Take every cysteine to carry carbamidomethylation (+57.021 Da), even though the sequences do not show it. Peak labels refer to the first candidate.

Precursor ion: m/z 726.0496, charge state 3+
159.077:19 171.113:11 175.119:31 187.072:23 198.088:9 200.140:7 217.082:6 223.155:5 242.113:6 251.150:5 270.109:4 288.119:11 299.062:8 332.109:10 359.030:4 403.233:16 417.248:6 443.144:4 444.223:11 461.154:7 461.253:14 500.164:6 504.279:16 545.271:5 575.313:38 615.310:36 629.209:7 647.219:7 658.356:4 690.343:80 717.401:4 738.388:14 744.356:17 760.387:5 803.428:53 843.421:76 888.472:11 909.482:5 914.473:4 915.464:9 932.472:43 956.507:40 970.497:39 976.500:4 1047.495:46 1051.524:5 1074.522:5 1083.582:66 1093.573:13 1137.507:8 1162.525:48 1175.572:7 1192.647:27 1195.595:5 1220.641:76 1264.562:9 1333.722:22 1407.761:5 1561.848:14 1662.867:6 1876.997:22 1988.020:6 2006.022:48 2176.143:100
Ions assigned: y1+ +R at 175.119, y3+ +LD at 403.233, y5+ +PD at 615.310, y6+ +E at 744.356, y7+ +V at 843.421, y8+ +I at 956.507, y9+ +H at 1093.573, y14+ at 1662.867, y15++ +I at 888.472, y16+ +T at 1876.997, y17+ +E at 2006.022, b2+ +AV at 171.113, b9+ at 970.497, b10+ +I at 1083.582, b11+ +H at 1220.641, b12+ +I at 1333.722, b14+ +VE at 1561.848, y17-H2O+ at 1988.020, b12-H2O++ at 658.356, a11+ at 1192.647, parent+ at 2176.143, internal GE-CO at 159.077, internal GE at 187.072, internal IH-CO at 223.155, internal IH at 251.150
Call: AVETINRGEIHIVEPDLDR (prob. 99%)
Modified residues: none; Formula: C93H154N28O32; Calculated monoisotopic mass: 2175.1284 Da; Precursor mass error: -0.7 ppm; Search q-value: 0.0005; Neutral mass: 2175.127 Da; Residues whose order the peaks leave open: A1-V2, N6-E9, P15-D16, L17-D18

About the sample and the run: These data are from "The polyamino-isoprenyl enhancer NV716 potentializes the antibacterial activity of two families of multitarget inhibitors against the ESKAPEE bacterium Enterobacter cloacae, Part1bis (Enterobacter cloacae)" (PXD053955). Species sampled: Enterobacter cloacae. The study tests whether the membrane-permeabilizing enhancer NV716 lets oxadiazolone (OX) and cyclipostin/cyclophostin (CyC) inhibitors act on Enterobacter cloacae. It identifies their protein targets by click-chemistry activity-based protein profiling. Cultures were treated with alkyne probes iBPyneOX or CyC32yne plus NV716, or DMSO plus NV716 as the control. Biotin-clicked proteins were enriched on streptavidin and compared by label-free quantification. Enzyme used for proteolysis: trypsin. Data were collected on Q Exactive Plus. Fragment m/z values are singly charged equivalents where a charge could be assigned, and as recorded otherwise.